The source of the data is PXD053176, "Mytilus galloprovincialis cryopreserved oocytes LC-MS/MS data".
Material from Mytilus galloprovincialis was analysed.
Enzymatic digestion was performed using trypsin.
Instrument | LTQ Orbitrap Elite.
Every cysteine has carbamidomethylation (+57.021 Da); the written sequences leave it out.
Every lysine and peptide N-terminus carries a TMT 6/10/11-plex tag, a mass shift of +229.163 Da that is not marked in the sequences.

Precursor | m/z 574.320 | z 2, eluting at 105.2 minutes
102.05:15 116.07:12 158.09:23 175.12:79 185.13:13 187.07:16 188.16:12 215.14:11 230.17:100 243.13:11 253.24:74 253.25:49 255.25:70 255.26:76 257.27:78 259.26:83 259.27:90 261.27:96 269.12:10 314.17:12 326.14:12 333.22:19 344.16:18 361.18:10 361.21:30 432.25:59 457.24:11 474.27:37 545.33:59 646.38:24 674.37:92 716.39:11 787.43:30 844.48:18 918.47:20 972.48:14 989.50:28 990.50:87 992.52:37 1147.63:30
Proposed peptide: MALELGER (confident)
Modified residues: only the fixed ones; Elemental formula: C46[13C]4H87N12[15N]O15S; Calculated mass: 1146.6270 Da; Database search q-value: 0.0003; Species: Mytilus galloprovincialis
Fragment matches: 230.17 (cleaved tag), 674.37 (b4), 175.12 (y1), 432.25 (b2), 545.33 (b3), 474.27 (y4), 1147.63 (precursor), 361.21 (b1), 787.43 (y7), 646.38 (a4), 158.09 (y1-NH3), 333.22 (a1), 344.16 (y3-NH3), 844.48 (b6), 102.05 (imm E), 314.17 (ALE internal), 457.24 (y4-NH3), 716.39 (y6), 361.18 (y3)